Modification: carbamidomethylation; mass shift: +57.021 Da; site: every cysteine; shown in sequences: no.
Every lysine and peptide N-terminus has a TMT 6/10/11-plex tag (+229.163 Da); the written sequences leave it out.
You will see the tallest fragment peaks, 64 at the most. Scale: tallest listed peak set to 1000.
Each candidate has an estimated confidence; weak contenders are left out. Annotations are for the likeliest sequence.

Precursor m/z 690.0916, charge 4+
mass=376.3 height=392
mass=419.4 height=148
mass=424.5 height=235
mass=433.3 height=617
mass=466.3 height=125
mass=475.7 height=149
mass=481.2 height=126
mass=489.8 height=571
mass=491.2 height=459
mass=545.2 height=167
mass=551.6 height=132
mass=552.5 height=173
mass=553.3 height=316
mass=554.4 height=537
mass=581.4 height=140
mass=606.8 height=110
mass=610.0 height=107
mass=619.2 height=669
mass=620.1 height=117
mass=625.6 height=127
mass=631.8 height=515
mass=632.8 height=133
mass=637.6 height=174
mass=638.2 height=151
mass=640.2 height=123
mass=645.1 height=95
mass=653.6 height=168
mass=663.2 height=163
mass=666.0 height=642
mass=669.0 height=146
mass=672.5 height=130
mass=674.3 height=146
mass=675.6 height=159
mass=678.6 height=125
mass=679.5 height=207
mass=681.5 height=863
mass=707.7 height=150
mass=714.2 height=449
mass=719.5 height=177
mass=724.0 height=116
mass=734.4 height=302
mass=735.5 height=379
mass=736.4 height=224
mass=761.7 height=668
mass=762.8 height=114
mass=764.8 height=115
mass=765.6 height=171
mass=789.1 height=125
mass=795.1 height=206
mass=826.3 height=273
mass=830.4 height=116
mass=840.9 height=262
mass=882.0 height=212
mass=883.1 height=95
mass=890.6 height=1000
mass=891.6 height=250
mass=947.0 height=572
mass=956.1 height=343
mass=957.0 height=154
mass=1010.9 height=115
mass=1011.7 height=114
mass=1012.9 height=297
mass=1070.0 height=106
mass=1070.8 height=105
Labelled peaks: no ion series assigned
Rank 1: no peptide assigned

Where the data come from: Species listed for the study: Homo sapiens and Mus musculus. Sample conditions: material: sorted blood reticulocytes; method: TMT multiplexed, SPS-MS3 with FAIMS; fraction: BPRP fraction 07. The protein sample was treated with trypsin for digestion. These are CID spectra. Fragment masses are of low resolution, good to about 0.5 m/z.